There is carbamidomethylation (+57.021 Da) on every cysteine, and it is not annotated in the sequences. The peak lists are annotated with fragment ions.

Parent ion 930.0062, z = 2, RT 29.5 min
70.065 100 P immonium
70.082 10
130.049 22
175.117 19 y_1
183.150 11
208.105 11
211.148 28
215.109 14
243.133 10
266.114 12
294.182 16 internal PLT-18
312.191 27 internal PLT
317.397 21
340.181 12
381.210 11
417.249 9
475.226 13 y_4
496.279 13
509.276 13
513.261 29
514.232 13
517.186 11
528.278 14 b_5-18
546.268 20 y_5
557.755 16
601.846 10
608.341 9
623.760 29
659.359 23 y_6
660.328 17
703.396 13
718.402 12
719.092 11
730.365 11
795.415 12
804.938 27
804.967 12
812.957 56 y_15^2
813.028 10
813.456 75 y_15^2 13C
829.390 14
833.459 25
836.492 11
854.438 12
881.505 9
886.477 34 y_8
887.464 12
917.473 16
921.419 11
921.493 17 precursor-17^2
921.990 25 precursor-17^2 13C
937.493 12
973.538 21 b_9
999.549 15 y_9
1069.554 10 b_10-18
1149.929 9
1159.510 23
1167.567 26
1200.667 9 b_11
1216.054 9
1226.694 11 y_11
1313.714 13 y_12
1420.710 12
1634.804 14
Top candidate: FSPLTSNLINLLAENGR (prob. 99%)
Chemical formula: C82H135N23O26
Calculated mass: 1857.9949 Da
Cleavages seen: 9 of 16
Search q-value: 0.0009
Protein match: ATP synthase peripheral stalk subunit OSCP, mitochondrial (ATP5PO, A0A9L0SXV8)
Location: 115-131
Protein's organism: Equus caballus
Order not fixed by the main ion series: F1-S2, P3-T5, N7-L8, N10-L11, E14-G16

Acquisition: Sample organism: Equus caballus. Experimental condition: material: spermatozoa; method: reversed-phase UHPLC, positive ESI, Q-TOF, auto MS/MS, label-free. Enzyme used for proteolysis: trypsin. The spectra were recorded with CID fragmentation.